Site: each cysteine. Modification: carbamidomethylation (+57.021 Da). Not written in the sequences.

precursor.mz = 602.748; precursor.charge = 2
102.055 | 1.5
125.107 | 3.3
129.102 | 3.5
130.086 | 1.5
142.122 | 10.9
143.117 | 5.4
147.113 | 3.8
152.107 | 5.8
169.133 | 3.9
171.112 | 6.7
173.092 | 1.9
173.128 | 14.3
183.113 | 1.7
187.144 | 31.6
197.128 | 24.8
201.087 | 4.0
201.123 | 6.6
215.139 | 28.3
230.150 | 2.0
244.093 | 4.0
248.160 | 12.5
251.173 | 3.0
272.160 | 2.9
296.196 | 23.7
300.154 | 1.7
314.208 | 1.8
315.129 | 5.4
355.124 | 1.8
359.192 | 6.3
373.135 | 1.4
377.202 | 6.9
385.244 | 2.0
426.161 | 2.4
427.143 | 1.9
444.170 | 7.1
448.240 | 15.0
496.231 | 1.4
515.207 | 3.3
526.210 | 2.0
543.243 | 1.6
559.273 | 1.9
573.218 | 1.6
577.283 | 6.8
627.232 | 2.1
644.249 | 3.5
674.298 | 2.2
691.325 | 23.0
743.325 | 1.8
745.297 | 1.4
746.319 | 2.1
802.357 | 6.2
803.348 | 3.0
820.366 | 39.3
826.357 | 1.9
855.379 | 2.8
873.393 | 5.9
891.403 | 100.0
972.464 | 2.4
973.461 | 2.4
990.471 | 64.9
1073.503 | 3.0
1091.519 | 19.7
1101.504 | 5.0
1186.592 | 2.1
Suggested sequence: EAEESYM[Oxidation]MAK (0.45) or EAEESYMM[Oxidation]AK (0.45)
Observed mass: 1203.481 Da
Identified fragments (first sequence):
201.123 y2-NH3
201.087 b2
147.113 y1
129.102 y1-H2O
746.319 y6
173.092 a2
102.055 a1
130.086 y1-NH3
496.231 y4

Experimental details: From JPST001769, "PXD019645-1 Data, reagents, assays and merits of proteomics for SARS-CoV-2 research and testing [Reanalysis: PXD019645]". The proteins had been digested by trypsin. MS instrument: Orbitrap Fusion Lumos.